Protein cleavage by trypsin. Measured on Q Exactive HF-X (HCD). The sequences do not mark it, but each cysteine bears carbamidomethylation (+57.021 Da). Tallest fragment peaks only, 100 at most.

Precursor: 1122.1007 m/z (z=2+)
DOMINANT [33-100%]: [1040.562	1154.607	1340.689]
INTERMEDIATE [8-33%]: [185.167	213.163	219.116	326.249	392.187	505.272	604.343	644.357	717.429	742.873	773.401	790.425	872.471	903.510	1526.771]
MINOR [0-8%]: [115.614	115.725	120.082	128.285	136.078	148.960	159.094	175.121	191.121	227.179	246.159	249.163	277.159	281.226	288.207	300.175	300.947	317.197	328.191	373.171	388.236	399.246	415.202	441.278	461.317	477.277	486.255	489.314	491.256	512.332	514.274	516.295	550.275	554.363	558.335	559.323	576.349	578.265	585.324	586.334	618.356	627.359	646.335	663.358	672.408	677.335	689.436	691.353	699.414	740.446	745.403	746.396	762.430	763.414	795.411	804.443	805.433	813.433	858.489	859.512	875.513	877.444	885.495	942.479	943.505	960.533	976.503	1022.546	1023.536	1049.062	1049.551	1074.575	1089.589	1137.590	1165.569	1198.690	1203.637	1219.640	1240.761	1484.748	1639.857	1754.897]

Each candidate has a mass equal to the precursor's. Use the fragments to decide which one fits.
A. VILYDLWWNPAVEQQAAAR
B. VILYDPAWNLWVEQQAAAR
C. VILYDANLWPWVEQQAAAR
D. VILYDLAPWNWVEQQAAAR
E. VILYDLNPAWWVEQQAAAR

Answer: A

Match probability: 99%
Peaks accounted for: [(1040.562, "y10"), (1154.607, "y11"), (1340.689, "y12"), (1526.771, "y13"), (213.163, "b2"), (773.401, "y7"), (392.187, "internal LYD"), (604.343, "b5"), (326.249, "b3"), (505.272, "internal ILYD"), (903.510, "b7"), (717.429, "b6"), (644.357, "y6"), (185.167, "a2"), (872.471, "y8"), (175.121, "y1"), (246.159, "y2"), (943.505, "y9"), (388.236, "y4"), (415.202, "internal DLW"), (317.197, "y3"), (516.295, "y5"), (159.094, "Imm-W"), (1089.589, "b8"), (586.334, "b5-H2O"), (1639.857, "y14"), (300.175, "internal LW"), (1754.897, "y15"), (578.265, "internal YDLW"), (689.436, "a6"), (1023.536, "y10-NH3"), (1137.590, "y11-NH3"), (576.349, "a5"), (1203.637, "b9"), (227.179, "internal IL"), (489.314, "b4"), (699.414, "b6-H2O"), (249.163, "internal LY-CO"), (277.159, "internal LY"), (373.171, "internal WW"), (875.513, "a7"), (885.495, "b7-H2O"), (461.317, "a4"), (486.255, "internal LWW"), (136.078, "Imm-Y"), (1022.546, "y10-H2O")]